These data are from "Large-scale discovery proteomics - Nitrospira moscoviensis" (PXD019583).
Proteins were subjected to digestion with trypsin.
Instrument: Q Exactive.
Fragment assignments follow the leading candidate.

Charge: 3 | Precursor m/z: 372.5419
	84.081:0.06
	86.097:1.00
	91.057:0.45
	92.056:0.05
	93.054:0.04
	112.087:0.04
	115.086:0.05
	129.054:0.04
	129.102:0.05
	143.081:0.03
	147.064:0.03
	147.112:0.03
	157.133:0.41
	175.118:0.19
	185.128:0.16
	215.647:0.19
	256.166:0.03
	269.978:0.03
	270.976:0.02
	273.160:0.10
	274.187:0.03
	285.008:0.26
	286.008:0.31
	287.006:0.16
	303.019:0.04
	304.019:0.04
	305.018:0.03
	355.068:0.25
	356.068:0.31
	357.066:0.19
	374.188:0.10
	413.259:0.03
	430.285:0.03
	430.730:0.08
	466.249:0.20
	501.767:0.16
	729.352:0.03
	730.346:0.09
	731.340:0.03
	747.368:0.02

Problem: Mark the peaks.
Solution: 86.097 -> imm(L/I), 112.087 -> imm(R-NH3), 115.086 -> int. AA-CO, 143.081 -> int. AA, 157.133 -> a2, 175.118 -> y1, 185.128 -> b2, 215.647 -> y3 2+, 256.166 -> b3, 273.160 -> y4 2+, 374.188 -> y6 2+, 413.259 -> y3-NH3, 430.285 -> y3, 430.730 -> y7 2+, 466.249 -> y8 2+, 501.767 -> y9 2+, 729.352 -> y6-H2O, 730.346 -> y6-NH3, 747.368 -> y6

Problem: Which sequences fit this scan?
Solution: LAAISDDVRR, 99%